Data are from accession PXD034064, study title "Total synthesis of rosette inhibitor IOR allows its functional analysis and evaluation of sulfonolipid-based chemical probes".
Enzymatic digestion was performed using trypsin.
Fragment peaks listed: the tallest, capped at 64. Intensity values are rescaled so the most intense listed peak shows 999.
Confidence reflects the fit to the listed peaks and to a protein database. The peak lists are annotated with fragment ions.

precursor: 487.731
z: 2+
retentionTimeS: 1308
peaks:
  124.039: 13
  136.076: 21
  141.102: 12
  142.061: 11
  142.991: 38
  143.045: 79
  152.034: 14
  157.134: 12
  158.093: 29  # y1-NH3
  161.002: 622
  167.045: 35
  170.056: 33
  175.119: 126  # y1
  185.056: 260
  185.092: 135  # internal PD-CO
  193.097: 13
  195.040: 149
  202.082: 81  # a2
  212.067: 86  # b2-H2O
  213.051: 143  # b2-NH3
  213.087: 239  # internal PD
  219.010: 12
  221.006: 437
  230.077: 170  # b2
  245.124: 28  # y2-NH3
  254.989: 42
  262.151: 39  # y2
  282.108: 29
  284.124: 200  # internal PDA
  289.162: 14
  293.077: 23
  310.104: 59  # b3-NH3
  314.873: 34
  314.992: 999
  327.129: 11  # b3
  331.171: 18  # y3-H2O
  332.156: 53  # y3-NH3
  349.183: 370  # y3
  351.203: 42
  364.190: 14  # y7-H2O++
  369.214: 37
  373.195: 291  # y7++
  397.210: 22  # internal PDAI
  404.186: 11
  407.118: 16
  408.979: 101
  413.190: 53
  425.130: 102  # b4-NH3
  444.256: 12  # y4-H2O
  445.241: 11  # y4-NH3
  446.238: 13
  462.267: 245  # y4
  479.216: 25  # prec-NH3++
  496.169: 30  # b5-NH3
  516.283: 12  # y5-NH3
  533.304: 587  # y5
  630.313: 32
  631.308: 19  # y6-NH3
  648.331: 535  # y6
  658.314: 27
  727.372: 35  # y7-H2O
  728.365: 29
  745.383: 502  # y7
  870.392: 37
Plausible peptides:
1) DNPDAISSR (0.99)
Mods: none | Formula: C38H63N13O17 | Calculated mass: 973.4465 Da | Matched intensity: 56% | Bond coverage: 7 of 8 | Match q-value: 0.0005 | Protein match: Zn-dependent peptidase (GCM10007049_28900, A0A918UUJ1) | Protein positions: 148-156 | Taxon: Echinicola pacifica | Measured neutral mass: 973.447 Da